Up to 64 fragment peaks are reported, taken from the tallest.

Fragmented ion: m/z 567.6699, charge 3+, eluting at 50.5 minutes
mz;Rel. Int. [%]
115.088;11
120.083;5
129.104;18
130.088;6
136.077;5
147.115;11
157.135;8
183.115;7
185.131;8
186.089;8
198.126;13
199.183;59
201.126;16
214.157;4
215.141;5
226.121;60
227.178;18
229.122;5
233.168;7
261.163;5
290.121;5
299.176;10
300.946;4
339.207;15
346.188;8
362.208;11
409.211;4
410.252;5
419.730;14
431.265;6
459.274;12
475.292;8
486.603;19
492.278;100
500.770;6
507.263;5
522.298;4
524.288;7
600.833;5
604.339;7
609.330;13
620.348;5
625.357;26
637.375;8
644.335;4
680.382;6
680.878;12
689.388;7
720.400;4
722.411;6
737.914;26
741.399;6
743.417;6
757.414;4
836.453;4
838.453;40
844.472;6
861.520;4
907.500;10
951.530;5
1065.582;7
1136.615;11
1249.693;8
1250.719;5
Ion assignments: y1 +K at 147.115 | y3 +SQ at 362.208 | y4 +I at 475.292 | y5 +E at 604.339 | y6 +H at 741.399 | y7 +P at 838.453 | y7^2+ at 419.730 | y8 +L at 951.530 | y9 +N at 1065.582 | y10 +A at 1136.615 | y11^2+ +I at 625.357 | y12^2+ +Q at 689.388 | y13^2+ +P at 737.914 | y13^3+ at 492.278 | b2 +II at 227.178 | y1-18 at 129.104 | y1-17 at 130.088 | y9-18^2+ at 524.288 | y12-18^2+ at 680.382 | y12-17^2+ at 680.878 | a2 at 199.183 | internal-IAN at 299.176 | internal-IPQ at 339.207 | internal-PQIANL at 637.375
Call: IIPQIANLPHEISQK, confident, 99%
Modifications: none; Molecular formula: C77H129N21O22; Error: +15.1 ppm; Explained intensity: 57%; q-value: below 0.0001; Source protein: ATP-grasp domain-containing protein (KII88_00955, A0AB35FX43); Protein positions: 704-718; Neutral mass: 1699.988 Da; Order not fixed by the main ion series: S13-Q14
Likely co-fragmented peptide: AKDIDTIVTGNILGNR [z=3] - y3 at 346.188 | y4 at 459.274 | b6 at 644.335 | b7 at 757.414 | y8 at 844.472

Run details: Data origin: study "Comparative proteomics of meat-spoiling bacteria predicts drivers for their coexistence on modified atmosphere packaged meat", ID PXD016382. The sample: material: bacterial cells; medium: meat simulation medium; time: exponential growth phase. The protein sample was treated with trypsin for digestion. The fragmentation method was HCD, and the measurements were made on Q Exactive HF-X.